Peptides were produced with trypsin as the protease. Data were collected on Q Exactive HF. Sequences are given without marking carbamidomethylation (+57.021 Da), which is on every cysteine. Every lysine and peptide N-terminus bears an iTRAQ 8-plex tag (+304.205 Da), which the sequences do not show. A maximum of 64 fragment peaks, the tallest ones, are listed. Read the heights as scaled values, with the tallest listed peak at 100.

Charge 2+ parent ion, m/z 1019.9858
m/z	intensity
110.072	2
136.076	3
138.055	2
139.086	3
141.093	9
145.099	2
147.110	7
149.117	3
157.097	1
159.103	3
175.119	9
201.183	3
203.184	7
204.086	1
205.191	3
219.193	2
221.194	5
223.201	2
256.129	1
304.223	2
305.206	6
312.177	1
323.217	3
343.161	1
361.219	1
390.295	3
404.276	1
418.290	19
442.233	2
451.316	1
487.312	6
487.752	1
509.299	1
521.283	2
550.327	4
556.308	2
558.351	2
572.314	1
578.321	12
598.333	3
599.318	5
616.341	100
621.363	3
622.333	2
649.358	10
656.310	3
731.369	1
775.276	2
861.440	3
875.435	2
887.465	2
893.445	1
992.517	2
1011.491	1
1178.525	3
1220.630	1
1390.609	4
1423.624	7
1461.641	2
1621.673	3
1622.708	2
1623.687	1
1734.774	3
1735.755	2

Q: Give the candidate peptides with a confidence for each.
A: LCAPDCMGVDPGTSVR - secure

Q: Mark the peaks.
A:
157.097 internal GV
175.119 y1
256.129 internal PGT
343.161 internal PGTS
361.219 y3
390.295 a1
418.290 b1
550.327 a2
578.321 b2
598.333 y6-18
599.318 y6-17
616.341 y6
621.363 a3
649.358 b3
731.369 y7
861.440 b5
887.465 y9
1178.525 y11
1390.609 y13
1423.624 b10
1461.641 y14
1621.673 y15